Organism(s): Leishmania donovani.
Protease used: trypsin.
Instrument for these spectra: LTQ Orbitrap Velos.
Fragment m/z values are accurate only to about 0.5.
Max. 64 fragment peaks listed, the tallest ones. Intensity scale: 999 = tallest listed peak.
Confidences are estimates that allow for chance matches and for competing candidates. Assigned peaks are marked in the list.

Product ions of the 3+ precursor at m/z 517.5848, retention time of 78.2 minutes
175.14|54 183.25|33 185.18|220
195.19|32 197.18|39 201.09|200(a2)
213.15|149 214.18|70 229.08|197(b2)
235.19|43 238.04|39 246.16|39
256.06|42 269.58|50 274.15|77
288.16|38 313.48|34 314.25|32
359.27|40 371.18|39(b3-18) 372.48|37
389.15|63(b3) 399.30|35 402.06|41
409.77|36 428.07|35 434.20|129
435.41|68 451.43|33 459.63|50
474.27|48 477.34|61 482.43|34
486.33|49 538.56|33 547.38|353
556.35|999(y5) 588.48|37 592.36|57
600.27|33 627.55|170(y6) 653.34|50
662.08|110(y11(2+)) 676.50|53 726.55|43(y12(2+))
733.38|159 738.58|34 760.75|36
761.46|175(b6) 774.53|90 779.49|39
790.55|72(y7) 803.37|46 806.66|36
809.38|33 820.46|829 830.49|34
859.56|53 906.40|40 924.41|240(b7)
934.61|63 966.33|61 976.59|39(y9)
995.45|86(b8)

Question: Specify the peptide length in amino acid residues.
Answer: 13 residues in total.

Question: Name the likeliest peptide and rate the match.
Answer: VEC(+57.02)WGEYAPSKPK
Match probability: 0.99
Lower-ranked matches: none found

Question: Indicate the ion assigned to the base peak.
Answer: At m/z 556.35: y5, corresponding to the last 5 residues (PSKPK), charge 1+.

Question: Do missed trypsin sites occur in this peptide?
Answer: No.

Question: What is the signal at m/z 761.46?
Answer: m/z 761.46 corresponds to b6, i.e. the first 6 residues (VECWGE), charge 1+.